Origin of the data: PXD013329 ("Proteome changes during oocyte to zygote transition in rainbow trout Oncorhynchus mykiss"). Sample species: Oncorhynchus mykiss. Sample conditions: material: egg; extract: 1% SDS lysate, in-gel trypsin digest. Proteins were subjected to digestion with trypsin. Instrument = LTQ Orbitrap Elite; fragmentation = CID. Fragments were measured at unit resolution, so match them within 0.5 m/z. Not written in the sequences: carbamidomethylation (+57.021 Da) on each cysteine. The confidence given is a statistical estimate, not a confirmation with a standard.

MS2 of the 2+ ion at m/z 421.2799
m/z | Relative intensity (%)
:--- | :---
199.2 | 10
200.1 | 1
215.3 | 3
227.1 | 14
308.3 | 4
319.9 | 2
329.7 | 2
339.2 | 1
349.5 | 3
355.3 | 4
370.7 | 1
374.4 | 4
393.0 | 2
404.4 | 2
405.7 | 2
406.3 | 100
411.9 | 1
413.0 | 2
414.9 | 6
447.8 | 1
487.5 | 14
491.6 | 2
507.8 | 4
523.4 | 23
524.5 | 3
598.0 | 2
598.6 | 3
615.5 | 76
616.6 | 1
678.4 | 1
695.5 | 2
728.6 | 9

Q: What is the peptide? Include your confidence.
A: ILQLNIK
Match confidence: very high, 99%

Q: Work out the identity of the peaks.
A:
199.2 → a2
227.1 → b2
308.3 → y5++
355.3 → b3
374.4 → y3
487.5 → y4
598.6 → y5-NH3
615.5 → y5
616.6 → y5 iso1
728.6 → y6

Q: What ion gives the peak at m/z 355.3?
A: The ion observed at m/z 355.3 is b3. It represents the first 3 residues (ILQ), charge 1+.

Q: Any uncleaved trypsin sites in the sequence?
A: No missed sites.

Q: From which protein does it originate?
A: Vitellogenin (vtg1, Q92093), residues 139 to 145 (not unique: other genes encoding it, 60).